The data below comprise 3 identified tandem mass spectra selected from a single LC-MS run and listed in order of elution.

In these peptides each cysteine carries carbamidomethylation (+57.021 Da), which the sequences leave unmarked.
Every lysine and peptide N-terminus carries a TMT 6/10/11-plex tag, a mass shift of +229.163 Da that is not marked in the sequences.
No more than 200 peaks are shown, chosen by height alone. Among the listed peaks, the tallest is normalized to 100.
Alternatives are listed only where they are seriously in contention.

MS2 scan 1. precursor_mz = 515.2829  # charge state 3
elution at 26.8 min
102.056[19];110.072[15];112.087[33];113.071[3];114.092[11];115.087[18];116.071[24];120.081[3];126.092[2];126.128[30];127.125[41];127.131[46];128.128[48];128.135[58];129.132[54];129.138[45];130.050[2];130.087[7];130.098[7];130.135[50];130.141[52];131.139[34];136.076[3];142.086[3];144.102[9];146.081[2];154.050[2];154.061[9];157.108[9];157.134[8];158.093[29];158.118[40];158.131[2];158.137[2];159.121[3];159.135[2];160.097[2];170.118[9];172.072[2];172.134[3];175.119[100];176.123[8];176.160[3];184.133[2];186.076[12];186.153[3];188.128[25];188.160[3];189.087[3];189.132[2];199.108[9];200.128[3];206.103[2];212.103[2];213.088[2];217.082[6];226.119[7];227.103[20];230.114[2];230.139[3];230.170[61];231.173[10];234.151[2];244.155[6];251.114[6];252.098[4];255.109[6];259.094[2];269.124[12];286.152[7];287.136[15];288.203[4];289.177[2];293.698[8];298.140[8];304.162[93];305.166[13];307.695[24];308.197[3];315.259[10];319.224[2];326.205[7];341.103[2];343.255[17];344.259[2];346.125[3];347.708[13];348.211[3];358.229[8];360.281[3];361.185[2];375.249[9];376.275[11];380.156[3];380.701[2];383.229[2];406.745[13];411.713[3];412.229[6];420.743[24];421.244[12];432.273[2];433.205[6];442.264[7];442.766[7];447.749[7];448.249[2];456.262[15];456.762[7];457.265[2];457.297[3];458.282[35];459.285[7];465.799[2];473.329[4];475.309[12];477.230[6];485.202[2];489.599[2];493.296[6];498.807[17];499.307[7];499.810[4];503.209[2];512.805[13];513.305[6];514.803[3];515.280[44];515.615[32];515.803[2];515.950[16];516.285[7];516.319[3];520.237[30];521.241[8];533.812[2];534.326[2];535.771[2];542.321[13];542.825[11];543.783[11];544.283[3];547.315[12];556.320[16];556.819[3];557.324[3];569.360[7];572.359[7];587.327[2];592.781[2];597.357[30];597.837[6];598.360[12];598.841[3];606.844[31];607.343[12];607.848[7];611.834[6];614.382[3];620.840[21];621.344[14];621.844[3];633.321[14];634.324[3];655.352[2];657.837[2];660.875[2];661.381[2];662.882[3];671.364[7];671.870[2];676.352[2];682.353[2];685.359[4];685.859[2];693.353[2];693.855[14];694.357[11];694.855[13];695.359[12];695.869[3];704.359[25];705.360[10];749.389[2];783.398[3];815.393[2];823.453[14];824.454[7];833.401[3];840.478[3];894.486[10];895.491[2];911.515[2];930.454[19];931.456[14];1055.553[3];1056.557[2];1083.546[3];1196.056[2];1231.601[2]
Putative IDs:
- IDRPEAISEER (secure, 99%)
Bonds covered: 10 of 10; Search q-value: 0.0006; Source protein: Small COPII coat GTPase SAR1B (Sar1b, Q9CQC9); Residues: 136-146; Organism: Mus musculus
Explained peaks:
m/z 175.119: y1
m/z 304.162: y2
m/z 433.205: y3
m/z 520.237: y4
m/z 633.321: y5
m/z 704.359: y6
m/z 833.401: y7
m/z 930.454: y8
m/z 543.783: y9^2+
m/z 343.255: b1
m/z 458.282: b2
m/z 614.382: b3
m/z 307.695: b3^2+
m/z 840.478: b5
m/z 420.743: b5^2+
m/z 911.515: b6
m/z 456.262: b6^2+
m/z 512.805: b7^2+
m/z 556.320: b8^2+
m/z 620.840: b9^2+
m/z 685.359: b10^2+
m/z 157.108: y1-18
m/z 158.093: y1-17
m/z 286.152: y2-18
m/z 287.136: y2-17
m/z 503.209: y4-17
m/z 815.393: y7-18
m/z 592.781: y10-17^2+
m/z 597.357: b3-17
m/z 347.708: b4-17^2+
m/z 823.453: b5-17
m/z 412.229: b5-17^2+
m/z 894.486: b6-17
m/z 447.749: b6-17^2+
m/z 547.315: b8-18^2+
m/z 611.834: b9-18^2+
m/z 676.352: b10-18^2+
m/z 315.259: a1
m/z 515.280: precursor^3+
m/z 189.087: int SE-28
m/z 199.108: int PE-28
m/z 217.082: int SE
m/z 227.103: int PE
m/z 259.094: int EE
m/z 298.140: int PEA
m/z 346.125: int SEE
m/z 102.056: Imm-E
m/z 112.087: Imm-R-17
m/z 230.170: cleaved tag
m/z 126.128: reporter
m/z 127.125: reporter
m/z 127.131: reporter
m/z 128.128: reporter
m/z 128.135: reporter
m/z 129.132: reporter
m/z 129.138: reporter
m/z 130.135: reporter
m/z 130.141: reporter
m/z 131.139: reporter
m/z 176.123: y1 isotope
m/z 231.173: cleaved tag isotope
m/z 305.166: y2 isotope
m/z 308.197: b3^2+ isotope
m/z 344.259: b1 isotope
m/z 348.211: b4-17^2+ isotope
m/z 421.244: b5^2+ isotope
m/z 448.249: b6-17^2+ isotope
m/z 456.762: b6^2+ isotope
m/z 457.265: b6^2+ 2nd isotope
m/z 459.285: b2 isotope
m/z 513.305: b7^2+ isotope
m/z 515.615: precursor^3+ isotope
m/z 515.950: precursor^3+ 2nd isotope
m/z 516.285: precursor^3+ 3rd isotope
m/z 521.241: y4 isotope
m/z 544.283: y9^2+ isotope
m/z 556.819: b8^2+ isotope
m/z 557.324: b8^2+ 2nd isotope
m/z 598.360: b3-17 isotope
m/z 621.344: b9^2+ isotope
m/z 621.844: b9^2+ 2nd isotope
m/z 634.324: y5 isotope
m/z 685.859: b10^2+ isotope
m/z 705.360: y6 isotope
m/z 824.454: b5-17 isotope
m/z 895.491: b6-17 isotope
m/z 931.456: y8 isotope

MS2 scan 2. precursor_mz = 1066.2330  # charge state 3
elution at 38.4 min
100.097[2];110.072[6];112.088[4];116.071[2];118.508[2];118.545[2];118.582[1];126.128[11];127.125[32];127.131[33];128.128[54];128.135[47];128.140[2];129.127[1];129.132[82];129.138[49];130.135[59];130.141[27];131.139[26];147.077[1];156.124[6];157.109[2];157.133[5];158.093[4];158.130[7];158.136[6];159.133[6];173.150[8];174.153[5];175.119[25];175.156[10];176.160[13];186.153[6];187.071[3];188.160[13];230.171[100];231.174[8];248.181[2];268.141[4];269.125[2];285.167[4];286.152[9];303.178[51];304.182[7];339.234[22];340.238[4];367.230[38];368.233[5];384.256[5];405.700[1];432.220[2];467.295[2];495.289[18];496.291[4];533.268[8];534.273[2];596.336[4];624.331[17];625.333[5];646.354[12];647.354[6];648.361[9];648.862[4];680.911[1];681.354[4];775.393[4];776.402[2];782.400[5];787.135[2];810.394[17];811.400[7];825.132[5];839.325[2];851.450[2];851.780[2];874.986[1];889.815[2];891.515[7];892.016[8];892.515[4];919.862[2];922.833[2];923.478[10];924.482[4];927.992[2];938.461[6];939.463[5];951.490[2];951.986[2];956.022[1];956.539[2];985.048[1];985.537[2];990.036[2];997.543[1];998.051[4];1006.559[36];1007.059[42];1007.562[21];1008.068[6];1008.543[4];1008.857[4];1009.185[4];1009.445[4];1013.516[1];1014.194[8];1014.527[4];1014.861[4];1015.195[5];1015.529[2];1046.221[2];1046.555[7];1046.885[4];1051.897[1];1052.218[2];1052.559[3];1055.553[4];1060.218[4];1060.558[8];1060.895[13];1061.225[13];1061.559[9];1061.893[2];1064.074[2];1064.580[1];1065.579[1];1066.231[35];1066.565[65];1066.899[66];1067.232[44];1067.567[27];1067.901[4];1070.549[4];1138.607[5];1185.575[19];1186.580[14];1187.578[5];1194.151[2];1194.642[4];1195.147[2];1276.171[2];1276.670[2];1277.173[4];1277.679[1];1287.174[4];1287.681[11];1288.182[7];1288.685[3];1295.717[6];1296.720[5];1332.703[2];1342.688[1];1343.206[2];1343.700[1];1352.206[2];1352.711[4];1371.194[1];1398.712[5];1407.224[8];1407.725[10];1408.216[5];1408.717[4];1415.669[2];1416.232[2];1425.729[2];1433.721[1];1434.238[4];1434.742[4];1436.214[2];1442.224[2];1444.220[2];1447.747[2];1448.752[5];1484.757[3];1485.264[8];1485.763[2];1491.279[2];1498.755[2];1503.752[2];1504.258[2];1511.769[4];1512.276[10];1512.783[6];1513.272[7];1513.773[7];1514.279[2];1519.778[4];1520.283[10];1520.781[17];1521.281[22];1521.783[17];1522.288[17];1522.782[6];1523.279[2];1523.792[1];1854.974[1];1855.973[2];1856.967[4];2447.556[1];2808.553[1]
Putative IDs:
- HQEGEIFDTEKEKYEITEQR (secure, 99%)
Bonds covered: 17 of 19; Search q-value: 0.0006; Source protein: Large ribosomal subunit protein eL6 (Rpl6, P47911); Residues: 235-254; Organism: Mus musculus
Explained peaks:
m/z 175.119: y1
m/z 303.178: y2
m/z 432.220: y3
m/z 533.268: y4
m/z 646.354: y5
m/z 775.393: y6
m/z 938.461: y7
m/z 1295.717: y8
m/z 648.361: y8^2+
m/z 891.515: y10^2+
m/z 1006.559: y12^2+
m/z 1064.074: y13^2+
m/z 1194.151: y15^2+
m/z 1287.174: y17^2+
m/z 367.230: b1
m/z 495.289: b2
m/z 624.331: b3
m/z 681.354: b4
m/z 810.394: b5
m/z 405.700: b5^2+
m/z 923.478: b6
m/z 1070.549: b7
m/z 1185.575: b8
m/z 1415.669: b10
m/z 951.490: b12^2+
m/z 1276.171: b15^2+
m/z 1332.703: b16^2+
m/z 1447.747: b18^2+
m/z 157.109: y1-18
m/z 158.093: y1-17
m/z 285.167: y2-18
m/z 286.152: y2-17
m/z 997.543: y12-18^2+
m/z 998.051: y12-17^2+
m/z 1055.553: y13-17^2+
m/z 1342.688: y18-18^2+
m/z 1407.224: y19-17^2+
m/z 339.234: a1
m/z 467.295: a2
m/z 596.336: a3
m/z 782.400: a5
m/z 1060.218: precursor-18^3+
m/z 1066.231: precursor^3+
m/z 187.071: int EG
m/z 110.072: Imm-H
m/z 112.088: Imm-R-17
m/z 230.171: cleaved tag
m/z 126.128: reporter
m/z 127.125: reporter
m/z 127.131: reporter
m/z 128.128: reporter
m/z 128.135: reporter
m/z 128.140: reporter
m/z 129.127: reporter
m/z 129.132: reporter
m/z 129.138: reporter
m/z 130.135: reporter
m/z 130.141: reporter
m/z 131.139: reporter
m/z 231.174: cleaved tag isotope
m/z 304.182: y2 isotope
m/z 340.238: a1 isotope
m/z 368.233: b1 isotope
m/z 496.291: b2 isotope
m/z 534.273: y4 isotope
m/z 625.333: b3 isotope
m/z 647.354: y5 isotope
m/z 648.862: y8^2+ isotope
m/z 776.402: y6 isotope
m/z 811.400: b5 isotope
m/z 892.016: y10^2+ isotope
m/z 892.515: y10^2+ 2nd isotope
m/z 924.482: b6 isotope
m/z 939.463: y7 isotope
m/z 951.986: b12^2+ isotope
m/z 1007.059: y12^2+ isotope
m/z 1007.562: y12^2+ 2nd isotope
m/z 1008.068: y12^2+ 3rd isotope
m/z 1060.558: precursor-18^3+ isotope
m/z 1060.895: precursor-18^3+ 2nd isotope
m/z 1061.225: precursor-18^3+ 3rd isotope
m/z 1064.580: y13^2+ isotope
m/z 1066.565: precursor^3+ isotope
m/z 1066.899: precursor^3+ 2nd isotope
m/z 1067.232: precursor^3+ 3rd isotope
m/z 1186.580: b8 isotope
m/z 1187.578: b8 2nd isotope
m/z 1276.670: b15^2+ isotope
m/z 1277.173: b15^2+ 2nd isotope
m/z 1277.679: b15^2+ 3rd isotope
m/z 1287.681: y17^2+ isotope
m/z 1288.182: y17^2+ 2nd isotope
m/z 1288.685: y17^2+ 3rd isotope
m/z 1296.720: y8 isotope
m/z 1407.725: y19-17^2+ isotope
m/z 1408.216: y19-17^2+ 2nd isotope
m/z 1408.717: y19-17^2+ 3rd isotope

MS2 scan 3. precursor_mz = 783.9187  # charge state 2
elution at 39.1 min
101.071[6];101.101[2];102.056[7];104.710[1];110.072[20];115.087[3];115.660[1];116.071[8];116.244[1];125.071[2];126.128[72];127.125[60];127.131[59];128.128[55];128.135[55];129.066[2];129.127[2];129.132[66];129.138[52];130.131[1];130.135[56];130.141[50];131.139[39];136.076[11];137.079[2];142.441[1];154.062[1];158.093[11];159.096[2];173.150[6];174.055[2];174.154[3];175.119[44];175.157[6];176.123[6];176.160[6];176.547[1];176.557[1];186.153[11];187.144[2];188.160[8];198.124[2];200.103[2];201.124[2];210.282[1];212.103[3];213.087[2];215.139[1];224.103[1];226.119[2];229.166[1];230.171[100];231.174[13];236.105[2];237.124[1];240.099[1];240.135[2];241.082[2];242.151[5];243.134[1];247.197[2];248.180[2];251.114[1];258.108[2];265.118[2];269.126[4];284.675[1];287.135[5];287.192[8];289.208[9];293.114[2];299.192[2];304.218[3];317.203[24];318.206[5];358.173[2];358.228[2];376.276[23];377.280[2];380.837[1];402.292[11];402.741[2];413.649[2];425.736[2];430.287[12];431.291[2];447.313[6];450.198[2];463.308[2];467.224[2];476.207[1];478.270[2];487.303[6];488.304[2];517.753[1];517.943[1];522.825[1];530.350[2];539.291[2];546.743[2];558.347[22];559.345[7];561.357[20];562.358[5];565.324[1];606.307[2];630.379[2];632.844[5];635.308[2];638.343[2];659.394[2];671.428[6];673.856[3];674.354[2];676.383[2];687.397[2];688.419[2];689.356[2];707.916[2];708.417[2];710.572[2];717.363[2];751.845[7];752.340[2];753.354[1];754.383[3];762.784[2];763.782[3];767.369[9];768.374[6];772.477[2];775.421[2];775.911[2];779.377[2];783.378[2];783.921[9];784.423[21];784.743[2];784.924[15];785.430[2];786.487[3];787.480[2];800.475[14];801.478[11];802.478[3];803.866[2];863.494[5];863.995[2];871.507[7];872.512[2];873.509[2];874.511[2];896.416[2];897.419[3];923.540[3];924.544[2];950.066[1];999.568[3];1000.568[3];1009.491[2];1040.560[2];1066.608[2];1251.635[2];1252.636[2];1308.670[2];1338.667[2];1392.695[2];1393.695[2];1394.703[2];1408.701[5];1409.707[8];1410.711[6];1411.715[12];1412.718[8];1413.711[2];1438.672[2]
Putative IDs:
- SLQLEAQTYER (secure, 99%)
Bonds covered: 9 of 10; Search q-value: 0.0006; Source protein: E3 ubiquitin-protein ligase ARIH2 (Arih2, Q9Z1K6); Residues: 377-387; Organism: Mus musculus
Explained peaks:
m/z 175.119: y1
m/z 467.224: y3
m/z 767.369: y6
m/z 896.416: y7
m/z 1009.491: y8
m/z 317.203: b1
m/z 430.287: b2
m/z 558.347: b3
m/z 671.428: b4
m/z 800.475: b5
m/z 871.507: b6
m/z 999.568: b7
m/z 158.093: y1-17
m/z 287.135: y2-17
m/z 450.198: y3-17
m/z 289.208: a1
m/z 402.292: a2
m/z 530.350: a3
m/z 772.477: a5
m/z 775.421: precursor-17^2+
m/z 783.921: precursor^2+
m/z 101.071: Imm-Q
m/z 102.056: Imm-E
m/z 136.076: Imm-Y
m/z 230.171: cleaved tag
m/z 126.128: reporter
m/z 127.125: reporter
m/z 127.131: reporter
m/z 128.128: reporter
m/z 128.135: reporter
m/z 129.127: reporter
m/z 129.132: reporter
m/z 129.138: reporter
m/z 130.131: reporter
m/z 130.135: reporter
m/z 130.141: reporter
m/z 131.139: reporter
m/z 137.079: Imm-Y isotope
m/z 159.096: y1-17 isotope
m/z 176.123: y1 isotope
m/z 231.174: cleaved tag isotope
m/z 318.206: b1 isotope
m/z 431.291: b2 isotope
m/z 559.345: b3 isotope
m/z 768.374: y6 isotope
m/z 801.478: b5 isotope
m/z 802.478: b5 2nd isotope
m/z 872.512: b6 isotope
m/z 873.509: b6 2nd isotope
m/z 874.511: b6 3rd isotope
m/z 1000.568: b7 isotope

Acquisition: Source species: Mus musculus. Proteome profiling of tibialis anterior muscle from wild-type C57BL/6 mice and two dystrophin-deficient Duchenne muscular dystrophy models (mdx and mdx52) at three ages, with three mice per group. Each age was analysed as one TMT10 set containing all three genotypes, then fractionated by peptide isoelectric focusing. Conditions of this sample: strain: C57BL/6 background; material: tibialis anterior muscle; health: mixed: healthy and Duchenne muscular dystrophy models; time: 16 weeks of age; multiplexed genotypes: wild type, mdx, mdx52 (3 mice each); fraction: IEF fraction 53. The protein sample was treated with trypsin for digestion. The mass spectrometer used was Q Exactive, with HCD as the fragmentation method.